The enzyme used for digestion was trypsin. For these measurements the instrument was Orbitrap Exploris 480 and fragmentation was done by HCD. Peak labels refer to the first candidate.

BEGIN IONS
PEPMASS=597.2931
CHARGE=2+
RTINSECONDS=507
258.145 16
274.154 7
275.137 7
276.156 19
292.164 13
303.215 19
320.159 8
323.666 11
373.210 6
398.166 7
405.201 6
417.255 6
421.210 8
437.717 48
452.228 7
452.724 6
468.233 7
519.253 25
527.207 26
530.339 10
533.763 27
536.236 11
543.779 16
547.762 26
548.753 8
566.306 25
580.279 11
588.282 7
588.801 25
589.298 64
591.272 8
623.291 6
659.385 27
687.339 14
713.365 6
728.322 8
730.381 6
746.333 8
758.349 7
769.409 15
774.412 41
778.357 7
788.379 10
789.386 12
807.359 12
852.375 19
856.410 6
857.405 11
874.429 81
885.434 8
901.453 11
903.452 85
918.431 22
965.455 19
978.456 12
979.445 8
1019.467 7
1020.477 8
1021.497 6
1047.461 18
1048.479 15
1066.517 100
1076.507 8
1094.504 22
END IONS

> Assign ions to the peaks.
y2 +EK = 276.156 | y3 +E = 405.201 | y7 = 874.429 | y7++ = 437.717 | y8++ +Y = 519.253 | y9 +G = 1094.504 | y9++ = 547.762 | b3 +VGY = 320.159 | b7 = 789.386 | b8 +E = 918.431 | b9 +E = 1047.461 | y2-H2O = 258.145 | y7-H2O = 856.410 | y7-NH3 = 857.405 | y8-H2O = 1019.467 | y8-NH3 = 1020.477 | y9-H2O = 1076.507 | a3 = 292.164 | p-H2O++ = 588.282 | int PTRDEE = 728.322

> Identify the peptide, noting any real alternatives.
VGYPTRDEEK
Confidence in the match: 0.99
Also possible: none
Probable second peptide in the scan: KYEDEINKR (2+), giving y2 = 303.215 | y3 = 417.255 | b3 = 421.210 | y4 = 530.339 | b4 = 536.236 | y5 = 659.385 | y6 = 774.412 | b6 = 778.357 | y7 = 903.452 | y8 = 1066.517